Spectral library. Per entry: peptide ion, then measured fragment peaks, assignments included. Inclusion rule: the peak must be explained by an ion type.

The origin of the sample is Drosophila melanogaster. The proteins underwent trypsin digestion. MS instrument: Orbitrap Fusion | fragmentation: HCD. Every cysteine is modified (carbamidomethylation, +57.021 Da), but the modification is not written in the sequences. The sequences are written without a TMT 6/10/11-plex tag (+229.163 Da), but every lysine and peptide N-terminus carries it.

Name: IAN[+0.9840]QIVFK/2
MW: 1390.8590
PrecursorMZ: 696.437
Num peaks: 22
120.081 92 imm(F)
230.170 999 tag ion
315.129 58 AN[+0.9840]Q internal
315.259 176 a1
343.254 194 b1
357.177 31 N[+0.9840]QI internal
376.276 291 y1
414.291 77 b2
428.214 41 AN[+0.9840]QI internal
523.344 276 y2
529.318 273 b3
622.412 163 y3
629.383 48 a4
657.376 242 b4
735.497 64 y4
742.466 69 a5
770.460 161 b5
846.529 28 y5-NH3
863.557 82 y5
869.529 146 b6
978.581 52 y6
1049.619 120 y7
Estimated probability: 99%